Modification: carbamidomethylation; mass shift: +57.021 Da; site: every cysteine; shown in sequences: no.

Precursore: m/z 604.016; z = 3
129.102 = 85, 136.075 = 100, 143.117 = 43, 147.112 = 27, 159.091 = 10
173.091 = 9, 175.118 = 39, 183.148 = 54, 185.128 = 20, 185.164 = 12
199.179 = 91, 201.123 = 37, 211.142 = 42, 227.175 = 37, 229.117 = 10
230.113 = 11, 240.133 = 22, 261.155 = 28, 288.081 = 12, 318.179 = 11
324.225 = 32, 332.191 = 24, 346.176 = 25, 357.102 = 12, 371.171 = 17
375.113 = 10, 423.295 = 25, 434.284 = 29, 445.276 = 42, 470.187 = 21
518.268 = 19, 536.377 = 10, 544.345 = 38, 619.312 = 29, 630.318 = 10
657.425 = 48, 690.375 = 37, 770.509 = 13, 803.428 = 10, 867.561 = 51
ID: LLDDGSIGATPLLVLANK
Confidence: almost certain
Modifications: none
Molecular formula: C81H140N20O26
Calculated mass: 1809.0248 Da
Share of listed intensity explained: 51%
Bonds covered: 9 of 17
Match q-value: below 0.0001
Taxon: Phaeodactylum tricornutum
Order not shown by the fragments: D3-T10
Peak annotations:
- a2, 199.179
- y1-H2O, 129.102
- y8, 867.561
- y6, 657.425
- y4, 445.276
- y5, 544.345
- b2, 227.175
- int(PLL), 324.225
- y8++, 434.284
- y2, 261.155
- y1, 147.112
- int(PLLV), 423.295
- y3, 332.191
- y7, 770.509
- int(DDG), 288.081
- int(GAT), 230.113
- int(PLLVL), 536.377
- int(DDGS), 375.113

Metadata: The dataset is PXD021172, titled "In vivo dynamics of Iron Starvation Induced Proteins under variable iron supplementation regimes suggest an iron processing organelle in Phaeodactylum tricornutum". This one is from Phaeodactylum tricornutum. Experimental condition: material: cells. For digestion, trypsin was used. Mass spectrometer: Q Exactive Plus.